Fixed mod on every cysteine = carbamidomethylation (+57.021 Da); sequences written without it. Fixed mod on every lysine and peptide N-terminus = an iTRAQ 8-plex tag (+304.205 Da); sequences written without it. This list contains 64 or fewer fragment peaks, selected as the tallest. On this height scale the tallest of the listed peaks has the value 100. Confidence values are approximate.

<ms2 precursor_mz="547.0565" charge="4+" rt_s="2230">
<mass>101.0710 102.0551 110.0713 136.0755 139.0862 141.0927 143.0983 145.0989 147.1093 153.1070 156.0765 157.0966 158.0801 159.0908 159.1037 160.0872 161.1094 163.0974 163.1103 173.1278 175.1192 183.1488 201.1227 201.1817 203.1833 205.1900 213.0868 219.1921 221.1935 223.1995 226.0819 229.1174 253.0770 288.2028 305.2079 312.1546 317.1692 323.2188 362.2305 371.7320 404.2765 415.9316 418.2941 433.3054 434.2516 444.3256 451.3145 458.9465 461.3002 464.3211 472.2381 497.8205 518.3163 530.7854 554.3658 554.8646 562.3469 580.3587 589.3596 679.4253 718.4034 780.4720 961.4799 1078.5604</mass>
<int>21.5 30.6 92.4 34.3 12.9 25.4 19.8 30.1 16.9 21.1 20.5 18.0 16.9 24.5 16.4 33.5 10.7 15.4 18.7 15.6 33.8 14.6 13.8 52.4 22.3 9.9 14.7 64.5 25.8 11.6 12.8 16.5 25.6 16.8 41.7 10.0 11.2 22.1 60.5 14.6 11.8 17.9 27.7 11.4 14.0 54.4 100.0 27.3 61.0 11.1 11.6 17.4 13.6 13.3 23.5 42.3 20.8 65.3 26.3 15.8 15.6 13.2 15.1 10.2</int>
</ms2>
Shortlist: {"GVQESSSVVVETVEK": "99%"}
Molecular formula: C80[13C]14H161N23[15N]2O33
Intensity explained: 29%
Bond coverage: 9 of 14
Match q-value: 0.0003
Protein: Putative filamin-A isoform X4 (C7M84_021889, A0A3R7Q393)
Location: 799-813
Organism: Penaeus vannamei
Residues whose order the peaks leave open: S5-V8, V9-E11
Fragment matches: y1 = 451.3145 | y2 = 580.3587 | y3 = 679.4253 | y4 = 780.4720 | b1 = 362.2305 | b2 = 461.3002 | b3 = 589.3596 | b4 = 718.4034 | b8 = 1078.5604 | y2-H2O = 562.3469 | b7-H2O = 961.4799 | a2 = 433.3054 | Imm-Q = 101.0710 | Imm-E = 102.0551

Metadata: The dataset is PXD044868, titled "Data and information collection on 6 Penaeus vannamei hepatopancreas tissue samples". The sample was taken from Penaeus vannamei. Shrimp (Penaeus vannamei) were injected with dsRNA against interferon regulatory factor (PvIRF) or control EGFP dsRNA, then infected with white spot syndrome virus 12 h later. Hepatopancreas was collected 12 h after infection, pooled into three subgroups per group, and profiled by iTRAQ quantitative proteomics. Sample details: material: hepatopancreas; treatment: white spot syndrome virus infection; time: 12 h post infection. The proteins had been digested by trypsin. The mass spectrometer used for acquisition was Q Exactive HF.